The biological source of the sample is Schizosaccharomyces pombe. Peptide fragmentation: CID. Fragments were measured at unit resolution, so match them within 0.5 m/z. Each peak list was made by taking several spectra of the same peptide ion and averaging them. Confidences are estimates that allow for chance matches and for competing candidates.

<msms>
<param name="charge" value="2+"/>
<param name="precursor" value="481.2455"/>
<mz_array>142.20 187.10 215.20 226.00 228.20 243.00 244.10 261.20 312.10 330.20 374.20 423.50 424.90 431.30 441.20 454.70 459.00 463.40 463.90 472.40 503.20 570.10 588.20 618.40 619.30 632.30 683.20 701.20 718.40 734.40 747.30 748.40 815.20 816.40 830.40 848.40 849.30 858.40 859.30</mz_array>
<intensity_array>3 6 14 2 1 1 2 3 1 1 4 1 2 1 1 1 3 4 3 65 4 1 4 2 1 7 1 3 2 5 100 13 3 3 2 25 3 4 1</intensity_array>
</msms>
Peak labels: 747.30 y6, 472.40 parent-H2O^2, 848.40 y7, 215.20 b2, 748.40 y6+i, 632.30 y5, 187.10 a2, 374.20 y3, 503.20 y4, 588.20 b5, 701.20 b6, 815.20 b7, 849.30 y7+i, 261.20 y2, 441.20 b4-H2O
Peptide call: ITDEEINK
Confidence: confident, 99%
Modified residues: none
Intensity explained: 83%
Protein: Myosin-1 (myo1, Q9Y7Z8)
Protein positions: 51-58